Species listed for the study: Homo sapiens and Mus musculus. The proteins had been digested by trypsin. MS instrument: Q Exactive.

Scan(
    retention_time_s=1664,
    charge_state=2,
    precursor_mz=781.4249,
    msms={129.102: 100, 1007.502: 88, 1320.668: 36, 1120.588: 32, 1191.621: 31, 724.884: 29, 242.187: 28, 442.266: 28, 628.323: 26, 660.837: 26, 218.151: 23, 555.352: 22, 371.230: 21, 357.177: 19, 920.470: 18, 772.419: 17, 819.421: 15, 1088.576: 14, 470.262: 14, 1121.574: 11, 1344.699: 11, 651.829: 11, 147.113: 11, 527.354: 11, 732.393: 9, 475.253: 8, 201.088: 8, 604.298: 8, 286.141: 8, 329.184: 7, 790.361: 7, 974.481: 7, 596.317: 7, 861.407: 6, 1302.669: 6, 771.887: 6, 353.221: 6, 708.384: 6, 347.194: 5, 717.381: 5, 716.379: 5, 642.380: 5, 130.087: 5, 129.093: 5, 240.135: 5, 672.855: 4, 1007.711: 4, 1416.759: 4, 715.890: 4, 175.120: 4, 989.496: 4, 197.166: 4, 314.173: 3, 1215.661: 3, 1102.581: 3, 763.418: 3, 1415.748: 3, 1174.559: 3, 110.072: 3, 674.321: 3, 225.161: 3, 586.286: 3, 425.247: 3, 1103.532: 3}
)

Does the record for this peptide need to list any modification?
Modifications to report: none.

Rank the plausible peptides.
LKEAISTSKEQEAK (99%)

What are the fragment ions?
147.113 -> y1 | 218.151 -> y2 | 347.194 -> y3 | 475.253 -> y4 | 604.298 -> y5 | 732.393 -> y6 | 819.421 -> y7 | 920.470 -> y8 | 1007.502 -> y9 | 1120.588 -> y10 | 1191.621 -> y11 | 596.317 -> y11²⁺ | 1320.668 -> y12 | 660.837 -> y12²⁺ | 724.884 -> y13²⁺ | 242.187 -> b2 | 371.230 -> b3 | 442.266 -> b4 | 555.352 -> b5 | 642.380 -> b6 | 1215.661 -> b11 | 1344.699 -> b12 | 672.855 -> b12²⁺ | 1415.748 -> b13 | 129.102 -> y1-H2O | 130.087 -> y1-NH3 | 329.184 -> y3-H2O | 586.286 -> y5-H2O | 989.496 -> y9-H2O | 1102.581 -> y10-H2O | 1302.669 -> y12-H2O | 651.829 -> y12-H2O²⁺ | 716.379 -> y13-NH3²⁺ | 225.161 -> b2-NH3 | 353.221 -> b3-H2O | 527.354 -> a5 | 772.419 -> parent-H2O²⁺ | 201.088 -> internal-EA | 314.173 -> internal-EAI | 1416.759 -> b13 isotope

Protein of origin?
Synaptosomal-associated protein 29 (SNAP29, O95721, Homo sapiens), residues 146 to 159.

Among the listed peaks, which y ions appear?
y1, y2, y3, y4, y5, y6, y7, y8, y9, y10, y11, y12 and y13.